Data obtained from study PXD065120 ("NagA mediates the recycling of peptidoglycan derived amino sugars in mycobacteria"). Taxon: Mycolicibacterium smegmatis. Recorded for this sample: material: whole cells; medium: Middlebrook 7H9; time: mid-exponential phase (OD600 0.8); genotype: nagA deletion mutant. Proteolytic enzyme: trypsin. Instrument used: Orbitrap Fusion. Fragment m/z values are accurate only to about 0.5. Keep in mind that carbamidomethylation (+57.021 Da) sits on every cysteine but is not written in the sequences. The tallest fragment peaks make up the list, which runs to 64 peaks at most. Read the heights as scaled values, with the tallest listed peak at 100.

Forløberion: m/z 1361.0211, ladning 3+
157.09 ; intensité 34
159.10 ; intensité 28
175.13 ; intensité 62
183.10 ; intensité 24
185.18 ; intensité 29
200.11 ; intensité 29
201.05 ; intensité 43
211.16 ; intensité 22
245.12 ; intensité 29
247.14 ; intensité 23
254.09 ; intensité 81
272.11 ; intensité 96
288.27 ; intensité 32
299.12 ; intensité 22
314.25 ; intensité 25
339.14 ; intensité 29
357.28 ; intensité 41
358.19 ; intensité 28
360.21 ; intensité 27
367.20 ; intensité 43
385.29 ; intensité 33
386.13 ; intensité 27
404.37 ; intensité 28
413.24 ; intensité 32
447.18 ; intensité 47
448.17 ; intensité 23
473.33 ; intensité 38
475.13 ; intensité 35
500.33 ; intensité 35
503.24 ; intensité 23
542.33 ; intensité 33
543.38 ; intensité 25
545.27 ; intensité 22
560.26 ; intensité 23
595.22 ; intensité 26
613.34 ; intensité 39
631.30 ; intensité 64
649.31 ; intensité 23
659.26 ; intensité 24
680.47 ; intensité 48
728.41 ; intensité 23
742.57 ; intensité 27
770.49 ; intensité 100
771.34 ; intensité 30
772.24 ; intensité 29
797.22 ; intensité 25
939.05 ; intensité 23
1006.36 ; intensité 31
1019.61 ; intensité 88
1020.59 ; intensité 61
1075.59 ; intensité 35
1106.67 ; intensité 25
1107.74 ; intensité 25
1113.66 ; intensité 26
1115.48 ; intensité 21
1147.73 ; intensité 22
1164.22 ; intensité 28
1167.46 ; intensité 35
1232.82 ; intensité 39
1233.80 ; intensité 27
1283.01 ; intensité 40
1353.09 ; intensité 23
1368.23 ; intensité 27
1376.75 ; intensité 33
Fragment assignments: y1 +R (175.13), y2 +L (288.27), y5 +LAA (543.38), y6 +H (680.47), y9 +PIE (1019.61), y10 +Q (1147.73), y14++ (770.49), y19++ (1006.36), y24++ (1283.01), b2 +LA (185.18), b3 +S (272.11), b4 +L (385.29), b6 +MD (631.30), b6-H2O (613.34), y1-H2O or a2 (157.09), W immonium (159.10), y9 M+1 (1020.59)
Interpretation: LASLMDIDPIYVWTHDSIGLGEDGPTHQPIEHLAALR (0.90)
Modified residues: none
Elemental formula: C183H282N48O56S
Calculated mass: 4080.0415 Da
Mass error: -0.0 ppm
Share of listed intensity explained: 37%
From protein: Transketolase (tkt, A0QWY0)
Position in protein: 477-513
Protein's organism: Mycolicibacterium smegmatis
Precursor neutral mass: 4080.041 Da
Order not fixed by the main ion series: L1-A2, M5-D6, I7-W13, T14-I18, G19-D23, G24-H27, P29-E31, L33-A35